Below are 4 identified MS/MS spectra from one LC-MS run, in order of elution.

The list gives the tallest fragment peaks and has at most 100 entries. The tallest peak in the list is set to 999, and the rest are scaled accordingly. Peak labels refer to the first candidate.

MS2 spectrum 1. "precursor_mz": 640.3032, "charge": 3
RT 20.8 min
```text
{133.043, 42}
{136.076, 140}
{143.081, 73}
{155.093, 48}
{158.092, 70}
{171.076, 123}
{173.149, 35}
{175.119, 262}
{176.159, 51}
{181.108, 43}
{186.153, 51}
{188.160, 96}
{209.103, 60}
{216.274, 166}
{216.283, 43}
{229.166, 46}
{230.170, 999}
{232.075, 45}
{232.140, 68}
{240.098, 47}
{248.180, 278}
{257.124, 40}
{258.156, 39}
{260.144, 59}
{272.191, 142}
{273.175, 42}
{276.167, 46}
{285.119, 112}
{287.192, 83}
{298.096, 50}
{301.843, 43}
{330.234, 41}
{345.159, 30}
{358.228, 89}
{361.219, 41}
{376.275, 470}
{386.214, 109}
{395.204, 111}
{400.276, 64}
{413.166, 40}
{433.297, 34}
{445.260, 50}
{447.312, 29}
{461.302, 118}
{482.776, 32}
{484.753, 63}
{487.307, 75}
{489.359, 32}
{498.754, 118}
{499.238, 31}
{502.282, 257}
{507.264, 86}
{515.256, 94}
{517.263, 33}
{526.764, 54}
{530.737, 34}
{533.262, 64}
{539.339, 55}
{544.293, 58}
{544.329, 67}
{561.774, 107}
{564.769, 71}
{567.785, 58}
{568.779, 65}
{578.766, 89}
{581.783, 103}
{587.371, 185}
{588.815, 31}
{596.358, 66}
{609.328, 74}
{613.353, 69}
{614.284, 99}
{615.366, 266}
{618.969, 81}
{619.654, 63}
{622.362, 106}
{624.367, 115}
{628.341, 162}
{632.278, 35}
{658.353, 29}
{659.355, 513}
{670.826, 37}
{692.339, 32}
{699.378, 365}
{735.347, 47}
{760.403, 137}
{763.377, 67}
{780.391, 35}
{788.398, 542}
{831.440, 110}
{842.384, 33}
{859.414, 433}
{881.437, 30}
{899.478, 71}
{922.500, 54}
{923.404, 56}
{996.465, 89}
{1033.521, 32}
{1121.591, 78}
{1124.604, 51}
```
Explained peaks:
230.170: cleaved tag
788.398: b6
659.355: b5
859.414: y7-64
699.378: y6-64
175.119: y1
628.341: y5-64
760.403: a6
498.754: b8^2+
386.214: y3-64
614.284: b10^2+
515.256: y4-64
996.465: y8-64
578.766: b9^2+
287.192: b1
618.969: precursor-64^3+
487.307: b3
158.092: y1-17
763.377: y6
544.329: b4
400.276: b2
923.404: y7
735.347: b12^2+
133.043: imm C(cam)
258.156: y2-64
670.826: b11^2+
530.737: y8^2+
692.339: y5
345.159: internal-C(+57.02)AL
Matches: {"(+229.16)-GLSGDEAHC(+57.02)ALEQM(+15.99)R": 0.99}
Formula: C74[13C]4H128N23[15N]O28S2

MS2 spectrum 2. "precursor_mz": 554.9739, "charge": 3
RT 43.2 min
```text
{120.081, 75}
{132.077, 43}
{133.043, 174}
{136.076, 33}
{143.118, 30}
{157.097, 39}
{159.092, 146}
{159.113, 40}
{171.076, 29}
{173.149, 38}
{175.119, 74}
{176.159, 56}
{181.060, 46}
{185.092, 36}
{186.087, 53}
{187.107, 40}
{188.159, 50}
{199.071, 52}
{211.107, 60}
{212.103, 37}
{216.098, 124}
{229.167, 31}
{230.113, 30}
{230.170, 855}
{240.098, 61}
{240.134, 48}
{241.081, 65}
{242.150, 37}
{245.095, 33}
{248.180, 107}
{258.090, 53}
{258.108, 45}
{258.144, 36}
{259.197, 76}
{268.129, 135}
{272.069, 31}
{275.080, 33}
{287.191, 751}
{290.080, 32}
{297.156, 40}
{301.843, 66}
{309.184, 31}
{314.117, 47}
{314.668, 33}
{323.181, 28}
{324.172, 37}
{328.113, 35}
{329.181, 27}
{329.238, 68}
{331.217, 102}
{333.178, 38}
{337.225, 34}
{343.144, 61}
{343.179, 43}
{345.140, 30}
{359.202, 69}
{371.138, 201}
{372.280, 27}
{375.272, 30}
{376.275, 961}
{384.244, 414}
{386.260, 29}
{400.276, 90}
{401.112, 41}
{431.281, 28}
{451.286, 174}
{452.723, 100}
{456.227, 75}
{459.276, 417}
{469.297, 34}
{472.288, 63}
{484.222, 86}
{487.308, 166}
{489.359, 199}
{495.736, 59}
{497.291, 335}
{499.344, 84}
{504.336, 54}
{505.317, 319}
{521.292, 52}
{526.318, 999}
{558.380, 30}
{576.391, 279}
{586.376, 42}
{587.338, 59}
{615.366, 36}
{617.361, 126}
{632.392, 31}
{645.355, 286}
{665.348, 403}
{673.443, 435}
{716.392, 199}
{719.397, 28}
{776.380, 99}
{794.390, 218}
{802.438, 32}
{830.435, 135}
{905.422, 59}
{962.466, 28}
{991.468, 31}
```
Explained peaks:
376.275: y1
230.170: cleaved tag
673.443: y4
459.276: b2
645.355: b3
576.391: y3
489.359: y2
716.392: b4
133.043: imm C(cam)
159.092: imm W
830.435: b5
617.361: a3
331.217: b1
337.225: y4^2+
802.438: a5
558.380: y3-18
431.281: a2
Matches: {"(+229.16)-TQWANC(+57.02)PSLK(+229.16)": 0.99}
Formula: C68[13C]8H121N17[15N]2O20S

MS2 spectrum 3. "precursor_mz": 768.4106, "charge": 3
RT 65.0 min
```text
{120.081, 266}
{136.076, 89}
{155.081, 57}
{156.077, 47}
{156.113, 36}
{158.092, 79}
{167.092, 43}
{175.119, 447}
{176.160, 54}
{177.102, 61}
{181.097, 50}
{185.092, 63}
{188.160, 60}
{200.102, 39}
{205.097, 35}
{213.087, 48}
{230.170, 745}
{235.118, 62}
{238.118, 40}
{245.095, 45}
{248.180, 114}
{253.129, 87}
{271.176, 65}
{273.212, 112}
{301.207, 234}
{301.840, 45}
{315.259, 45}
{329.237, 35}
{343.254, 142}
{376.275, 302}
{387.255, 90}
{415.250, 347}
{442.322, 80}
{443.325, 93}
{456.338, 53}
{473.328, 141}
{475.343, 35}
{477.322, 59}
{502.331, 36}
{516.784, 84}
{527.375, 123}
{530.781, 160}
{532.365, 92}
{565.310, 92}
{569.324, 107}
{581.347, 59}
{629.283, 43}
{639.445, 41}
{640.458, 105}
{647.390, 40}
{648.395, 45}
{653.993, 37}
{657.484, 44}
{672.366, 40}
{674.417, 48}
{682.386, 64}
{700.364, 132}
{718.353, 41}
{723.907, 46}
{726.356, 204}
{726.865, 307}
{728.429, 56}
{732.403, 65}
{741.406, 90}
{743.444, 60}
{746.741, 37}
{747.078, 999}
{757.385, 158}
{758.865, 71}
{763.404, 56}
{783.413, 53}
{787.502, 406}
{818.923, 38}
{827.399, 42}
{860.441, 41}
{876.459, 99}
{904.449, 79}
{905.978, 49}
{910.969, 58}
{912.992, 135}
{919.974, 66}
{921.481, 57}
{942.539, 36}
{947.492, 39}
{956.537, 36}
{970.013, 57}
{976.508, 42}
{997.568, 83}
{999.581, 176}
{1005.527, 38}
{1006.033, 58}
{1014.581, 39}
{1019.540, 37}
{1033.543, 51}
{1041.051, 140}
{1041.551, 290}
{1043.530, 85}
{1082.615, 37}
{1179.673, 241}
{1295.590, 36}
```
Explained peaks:
747.078: precursor-64^3+
230.170: cleaved tag
175.119: y1
787.502: y7
415.250: b2
120.081: imm F
1179.673: y11-64
301.207: b1
999.581: y9
530.781: b8^2+
757.385: b6
700.364: b5
273.212: a1
569.324: b4
876.459: a7
387.255: a2
1043.530: b8-17
904.449: b7
158.092: y1-17
758.865: b12^2+
271.176: y2-17
674.417: y6
672.366: a5
1082.615: y10-64
502.331: y4
Matches: {"(+229.16)-ANPGMGFRPM(+15.99)PDLATTLIR": 0.95}
Formula: C98[13C]4H168N27[15N]O28S2

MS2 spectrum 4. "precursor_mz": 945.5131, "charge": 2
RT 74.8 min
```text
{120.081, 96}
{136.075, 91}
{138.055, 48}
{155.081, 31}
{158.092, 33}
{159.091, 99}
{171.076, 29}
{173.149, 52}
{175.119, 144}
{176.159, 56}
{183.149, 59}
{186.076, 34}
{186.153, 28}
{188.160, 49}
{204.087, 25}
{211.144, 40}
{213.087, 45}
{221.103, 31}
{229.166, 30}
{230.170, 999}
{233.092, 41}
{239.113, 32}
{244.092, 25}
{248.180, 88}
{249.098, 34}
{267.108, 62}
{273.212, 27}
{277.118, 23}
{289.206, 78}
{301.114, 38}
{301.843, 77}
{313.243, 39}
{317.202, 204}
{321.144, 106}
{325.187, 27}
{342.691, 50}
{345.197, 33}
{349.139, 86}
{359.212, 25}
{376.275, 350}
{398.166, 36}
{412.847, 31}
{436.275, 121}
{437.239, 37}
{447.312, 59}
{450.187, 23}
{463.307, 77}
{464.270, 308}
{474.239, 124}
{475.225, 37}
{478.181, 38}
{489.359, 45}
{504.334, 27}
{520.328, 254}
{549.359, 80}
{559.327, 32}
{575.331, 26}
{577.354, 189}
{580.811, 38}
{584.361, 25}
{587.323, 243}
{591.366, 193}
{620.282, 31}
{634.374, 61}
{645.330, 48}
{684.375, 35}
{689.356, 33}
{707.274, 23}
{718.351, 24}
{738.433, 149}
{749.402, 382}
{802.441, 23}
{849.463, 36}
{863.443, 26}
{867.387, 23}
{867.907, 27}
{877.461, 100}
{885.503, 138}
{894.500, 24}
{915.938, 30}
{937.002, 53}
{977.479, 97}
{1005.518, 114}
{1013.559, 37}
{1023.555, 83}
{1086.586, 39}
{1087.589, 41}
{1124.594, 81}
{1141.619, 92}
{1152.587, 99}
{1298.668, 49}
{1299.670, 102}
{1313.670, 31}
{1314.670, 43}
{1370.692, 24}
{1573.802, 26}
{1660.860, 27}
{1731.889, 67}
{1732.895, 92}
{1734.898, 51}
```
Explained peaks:
230.170: cleaved tag
749.402: b5
376.275: y1
464.270: b2
520.328: y3
317.202: b1
591.366: y4
577.354: b3
738.433: y5
885.503: y6
436.275: a2
1005.518: b7
877.461: b6
1152.587: b8
120.081: imm F
1141.619: y8
1124.594: y8-17
549.359: a3
289.206: a1
463.307: y2
634.374: b4
937.002: precursor-17^2+
1314.670: y10 13C
301.114: internal-GDQ
1013.559: y7
849.463: a6
1313.670: y10
244.092: internal-DQ
1370.692: b10
Matches: {"(+229.16)-SFLGDQQFFAGSK(+229.16)": 0.99}
Formula: C82[13C]8H134N18[15N]2O24

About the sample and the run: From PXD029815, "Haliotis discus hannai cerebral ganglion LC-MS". organism=Haliotis discus hannai. The sample: run type: fraction series; material: cerebral ganglion; time of day: 00:00 (group D) and 12:00 (group L) mixed in TMT set. Cleaved with trypsin. Fragmentation: HCD; instrument: LTQ FT.